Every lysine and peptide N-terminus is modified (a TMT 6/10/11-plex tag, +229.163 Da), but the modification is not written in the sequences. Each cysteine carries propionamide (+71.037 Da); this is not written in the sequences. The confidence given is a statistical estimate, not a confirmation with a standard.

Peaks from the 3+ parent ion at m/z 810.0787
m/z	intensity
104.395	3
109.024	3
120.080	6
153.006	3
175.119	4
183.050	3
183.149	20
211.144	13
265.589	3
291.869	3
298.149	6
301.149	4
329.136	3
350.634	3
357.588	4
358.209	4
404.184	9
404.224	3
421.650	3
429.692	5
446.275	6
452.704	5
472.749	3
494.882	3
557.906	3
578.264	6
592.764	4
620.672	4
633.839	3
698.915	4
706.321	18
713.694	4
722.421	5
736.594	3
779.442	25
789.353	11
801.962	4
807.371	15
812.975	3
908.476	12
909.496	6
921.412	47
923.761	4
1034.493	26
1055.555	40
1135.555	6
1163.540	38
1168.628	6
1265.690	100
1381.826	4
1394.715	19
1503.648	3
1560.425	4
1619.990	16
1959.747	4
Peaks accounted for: 175.119 y1; 446.275 y4; 722.421 y6; 779.442 y7; 908.476 y8; 1055.555 y9; 1168.628 y10; 1265.690 y11; 578.264 b2; 706.321 b3; 807.371 b4; 921.412 b5; 1034.493 b6; 1163.540 b7; 789.353 b4-H2O; 183.149 internal PI-CO; 211.144 internal PI; 120.080 Imm-F
Rank 1: CCQTNIEPIFEGYISALR - secure
Mods: only the fixed ones
Elemental formula: C104[13C]4H171N26[15N]O32S2
Error: +0.5 ppm
Intensity explained: 70%
Bond coverage: 13 of 17
Residues the ladder does not order: C1-C2, Y13-I14, S15-L17

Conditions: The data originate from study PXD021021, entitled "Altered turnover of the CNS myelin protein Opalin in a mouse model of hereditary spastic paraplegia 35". The sample analysed here came from Mus musculus. Conditions of this sample: material: brain myelin; mixed conditions: wild type and FA2H knockout at 6, 13 and 17 months. The protease used was trypsin. Acquisition instrument: LTQ Orbitrap Velos. Fragment peaks have been charge-reduced to 1+ wherever their charge could be determined.